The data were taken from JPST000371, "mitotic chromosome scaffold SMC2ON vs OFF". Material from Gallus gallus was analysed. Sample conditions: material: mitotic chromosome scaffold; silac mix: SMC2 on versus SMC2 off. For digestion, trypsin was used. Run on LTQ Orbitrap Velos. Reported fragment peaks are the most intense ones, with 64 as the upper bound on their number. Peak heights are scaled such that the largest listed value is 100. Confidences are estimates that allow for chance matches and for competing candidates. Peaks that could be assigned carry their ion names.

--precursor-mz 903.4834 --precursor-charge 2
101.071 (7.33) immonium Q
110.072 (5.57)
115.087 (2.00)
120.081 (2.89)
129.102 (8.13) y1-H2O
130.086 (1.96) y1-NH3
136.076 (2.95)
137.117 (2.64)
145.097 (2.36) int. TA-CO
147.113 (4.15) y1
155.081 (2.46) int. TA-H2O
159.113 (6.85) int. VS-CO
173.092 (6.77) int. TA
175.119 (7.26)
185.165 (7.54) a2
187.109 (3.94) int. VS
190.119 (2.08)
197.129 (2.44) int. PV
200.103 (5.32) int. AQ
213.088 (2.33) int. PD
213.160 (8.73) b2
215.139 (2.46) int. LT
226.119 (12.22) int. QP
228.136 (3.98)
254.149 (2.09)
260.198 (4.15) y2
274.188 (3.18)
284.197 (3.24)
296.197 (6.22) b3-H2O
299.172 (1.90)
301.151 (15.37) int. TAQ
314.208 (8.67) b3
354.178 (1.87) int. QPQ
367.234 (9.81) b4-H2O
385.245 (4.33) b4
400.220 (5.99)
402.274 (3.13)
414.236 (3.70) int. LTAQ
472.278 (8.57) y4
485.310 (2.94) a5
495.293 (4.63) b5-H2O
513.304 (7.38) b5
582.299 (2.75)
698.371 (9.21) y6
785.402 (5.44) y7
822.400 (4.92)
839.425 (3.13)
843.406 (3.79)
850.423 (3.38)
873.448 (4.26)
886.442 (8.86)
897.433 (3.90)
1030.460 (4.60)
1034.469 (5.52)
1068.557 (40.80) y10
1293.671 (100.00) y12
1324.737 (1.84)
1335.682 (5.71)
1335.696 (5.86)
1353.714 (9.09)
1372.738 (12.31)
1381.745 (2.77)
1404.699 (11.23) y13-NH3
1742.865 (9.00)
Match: VLTAQPQPVSSPEPDIK
Confidence: high, 99%
Mods: none; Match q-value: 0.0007; Organism: Gallus gallus